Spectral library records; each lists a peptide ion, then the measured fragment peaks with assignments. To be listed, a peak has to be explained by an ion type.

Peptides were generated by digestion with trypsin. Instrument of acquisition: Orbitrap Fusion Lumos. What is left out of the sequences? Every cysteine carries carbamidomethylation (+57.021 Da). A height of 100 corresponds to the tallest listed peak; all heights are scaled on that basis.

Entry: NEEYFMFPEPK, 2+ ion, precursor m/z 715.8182
(102.05,15) = Imm-E;(120.08,13) = Imm-F
(129.10,8) = y(1)-H2O+;(136.08,17) = Imm-Y
(147.11,6) = y(1)+;(199.11,3) = internal PE-CO
(216.10,39) = a(2)+;(217.13,3) = internal FP-CO
(226.08,22) = b(2)-H2O+;(226.15,13) = y(2)-H2O+
(227.07,9) = b(2)-NH3+;(227.10,15) = internal PE
(244.09,59) = b(2)+;(244.17,100) = y(2)+
(245.13,3) = internal FP;(251.12,5) = internal FM-CO
(279.12,9) = internal FM;(283.15,5) = internal YF-CO
(293.11,5) = internal EY;(311.14,11) = internal YF
(355.12,5) = b(3)-H2O+;(355.20,10) = y(3)-H2O+
(356.11,13) = b(3)-NH3+;(373.13,41) = b(3)+
(426.18,4) = internal FMF;(440.18,9) = internal EYF
(442.18,7) = internal YFM;(452.25,3) = y(4)-H2O+
(470.26,87) = y(4)+;(536.20,5) = b(4)+
(617.33,39) = y(5)+;(748.37,32) = y(6)+
(895.44,47) = y(7)+;(1058.50,43) = y(8)+
(1169.54,5) = y(9)-H2O+;(1187.54,27) = y(9)+
Probability correct: 0.99

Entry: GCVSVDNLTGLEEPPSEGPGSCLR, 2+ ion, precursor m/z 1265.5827
(175.12,3) = y(1)+;(187.11,3) = internal VS
(218.06,7) = b(2)+;(230.08,2) = internal DN
(317.13,3) = b(3)+;(343.16,2) = internal DNL
(386.15,5) = b(4)-H2O+;(401.20,2) = internal VSVD
(448.24,2) = y(3)+;(485.22,2) = b(5)-H2O+
(689.34,5) = y(6)+;(715.27,3) = b(7)-NH3+
(746.36,25) = y(7)+;(875.40,2) = y(8)+
(962.44,2) = y(9)+;(1059.49,5) = y(10)+
(1138.53,3) = y(11)-H2O+;(1139.52,8) = y(11)-NH3+
(1156.54,100) = y(11)+;(1285.58,8) = y(12)+
(1414.61,13) = y(13)+;(1527.72,3) = y(14)+
(1584.72,8) = y(15)+;(1685.75,5) = y(16)+
Probability correct: 0.99

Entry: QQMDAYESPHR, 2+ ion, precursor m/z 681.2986
(101.07,9) = a(1)+;(104.05,14) = Imm-M
(110.07,11) = Imm-H;(136.08,88) = Imm-Y
(175.12,34) = y(1)+;(239.11,38) = b(2)-H2O+
(240.10,47) = b(2)-NH3+;(257.12,13) = b(2)+
(312.18,10) = y(2)+;(370.16,8) = b(3)-H2O+
(371.14,15) = b(3)-NH3+;(392.21,12) = y(3)-NH3+
(409.23,38) = y(3)+;(485.18,16) = b(4)-H2O+
(486.16,39) = b(4)-NH3+;(496.26,62) = y(4)+
(556.22,9) = b(5)-H2O+;(608.26,9) = y(10)-H2O++
(625.30,41) = y(5)+;(788.37,76) = y(6)+
(859.41,83) = y(7)+;(974.43,88) = y(8)+
(1105.47,100) = y(9)+
Probability correct: 0.99

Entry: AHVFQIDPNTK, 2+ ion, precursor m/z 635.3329
(110.07,7) = Imm-H;(129.10,5) = y(1)-H2O+
(130.09,2) = y(1)-NH3+;(147.11,4) = y(1)+
(181.11,14) = a(2)+;(209.10,100) = b(2)+
(209.14,5) = internal HV-CO;(212.10,7) = internal PN
(230.15,4) = y(2)-H2O+;(237.13,5) = internal HV
(248.16,11) = y(2)+;(276.13,4) = internal FQ
(290.16,4) = b(3)-H2O+;(308.17,57) = b(3)+
(313.15,9) = internal PNT;(345.17,3) = y(3)-NH3+
(357.18,2) = internal QID;(362.20,5) = y(3)+
(375.20,5) = internal VFQ;(427.25,2) = a(4)+
(441.24,8) = y(4)-H2O+;(442.23,9) = y(4)-NH3+
(455.24,8) = b(4)+;(459.26,96) = y(4)+
(504.24,3) = internal FQID;(574.28,14) = y(5)+
(583.30,10) = b(5)+;(687.36,9) = y(6)+
(696.39,6) = b(6)+;(794.38,2) = b(7)-NH3+
(798.40,6) = y(7)-NH3+;(811.41,14) = b(7)+
(815.42,6) = y(7)+;(816.43,6) = y(7)+ M+1
(944.48,1) = y(8)-H2O+;(945.47,2) = y(8)-NH3+
(962.49,40) = y(8)+;(1044.53,2) = y(9)-NH3+
(1061.56,32) = y(9)+;(1198.62,7) = y(10)+
Probability correct: 0.99

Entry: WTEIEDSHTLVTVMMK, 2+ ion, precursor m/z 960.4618
(104.05,27) = Imm-M;(110.07,30) = Imm-H
(129.10,44) = y(1)-H2O+;(130.09,32) = y(1)-NH3+
(147.11,78) = y(1)+;(159.09,93) = Imm-W
(231.10,23) = internal TE;(243.13,21) = internal EI
(260.14,29) = a(2)+;(270.12,55) = b(2)-H2O+
(278.15,83) = y(2)+;(288.13,35) = b(2)+
(399.16,100) = b(3)-H2O+;(409.19,78) = y(3)+
(417.18,39) = b(3)+;(508.25,37) = y(4)+
(609.31,54) = y(5)+;(708.38,48) = y(6)+
(821.46,27) = y(7)+;(922.51,45) = y(8)+
(1099.47,27) = b(9)+;(1146.59,21) = y(10)+
(1194.53,29) = b(10)-H2O+;(1261.64,24) = y(11)+
(1311.61,34) = b(11)+;(1390.65,28) = y(12)+
(1394.65,28) = b(12)-H2O+;(1493.72,21) = b(13)-H2O+
Probability correct: 0.99